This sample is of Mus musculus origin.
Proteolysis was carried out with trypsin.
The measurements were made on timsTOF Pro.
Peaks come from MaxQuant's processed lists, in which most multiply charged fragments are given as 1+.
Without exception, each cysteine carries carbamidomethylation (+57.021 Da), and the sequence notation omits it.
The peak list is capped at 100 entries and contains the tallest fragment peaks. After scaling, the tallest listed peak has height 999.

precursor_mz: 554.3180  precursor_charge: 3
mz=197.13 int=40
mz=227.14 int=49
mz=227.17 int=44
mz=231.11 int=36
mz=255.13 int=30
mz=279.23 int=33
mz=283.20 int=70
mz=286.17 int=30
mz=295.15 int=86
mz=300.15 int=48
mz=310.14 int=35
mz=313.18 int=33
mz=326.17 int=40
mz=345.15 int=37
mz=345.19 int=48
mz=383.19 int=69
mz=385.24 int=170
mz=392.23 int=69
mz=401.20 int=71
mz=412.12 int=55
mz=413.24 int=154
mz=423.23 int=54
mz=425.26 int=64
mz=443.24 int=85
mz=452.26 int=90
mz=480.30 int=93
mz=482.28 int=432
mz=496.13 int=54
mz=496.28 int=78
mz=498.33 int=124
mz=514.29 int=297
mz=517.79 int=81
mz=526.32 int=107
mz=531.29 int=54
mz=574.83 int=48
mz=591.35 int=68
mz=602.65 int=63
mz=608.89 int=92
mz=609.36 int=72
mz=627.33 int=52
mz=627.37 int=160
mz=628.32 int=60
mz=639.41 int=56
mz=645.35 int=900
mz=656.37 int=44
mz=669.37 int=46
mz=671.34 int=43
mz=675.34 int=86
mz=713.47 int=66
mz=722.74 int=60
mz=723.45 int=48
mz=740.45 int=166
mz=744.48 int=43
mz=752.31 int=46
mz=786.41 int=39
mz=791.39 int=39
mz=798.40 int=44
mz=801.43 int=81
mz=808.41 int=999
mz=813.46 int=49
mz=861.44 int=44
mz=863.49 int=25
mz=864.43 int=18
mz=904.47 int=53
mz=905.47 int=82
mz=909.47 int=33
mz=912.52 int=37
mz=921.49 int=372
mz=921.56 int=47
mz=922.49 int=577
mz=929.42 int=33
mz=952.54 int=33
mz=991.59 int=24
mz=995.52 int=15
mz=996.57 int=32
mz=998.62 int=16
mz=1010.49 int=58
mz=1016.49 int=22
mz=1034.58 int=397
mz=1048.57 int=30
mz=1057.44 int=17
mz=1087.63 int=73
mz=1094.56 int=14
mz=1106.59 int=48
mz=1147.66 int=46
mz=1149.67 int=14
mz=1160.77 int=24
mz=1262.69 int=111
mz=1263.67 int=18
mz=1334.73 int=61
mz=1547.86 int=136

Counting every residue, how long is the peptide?
The peptide has 14 residues.

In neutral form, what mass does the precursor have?
A neutral mass of 1659.932 Da follows from (m/z − 1.00728) × 3.

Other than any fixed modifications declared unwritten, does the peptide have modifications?
Nope.

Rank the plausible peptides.
ITLADILLYYGLHR (prob. 99%)

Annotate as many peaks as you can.
425.26 is y3; 482.28 is y4; 645.35 is y5; 808.41 is y6; 921.49 is y7; 1034.58 is y8; 517.79 is y8^2; 1147.66 is y9; 1262.69 is y10; 1547.86 is y13; 514.29 is b5; 627.37 is b6; 740.45 is b7; 295.15 is y2-NH3; 628.32 is y5-NH3; 791.39 is y6-NH3; 904.47 is y7-NH3; 197.13 is b2-H2O; 496.28 is b5-H2O; 609.36 is b6-H2O; 227.17 is int(IL); 286.17 is int(TLA); 300.15 is int(LAD); 401.20 is int(TLAD); 413.24 is int(LADI)

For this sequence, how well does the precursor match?
Theory gives m/z 554.3189; the error is then -1.6 ppm.

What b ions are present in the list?
b5, b6 and b7.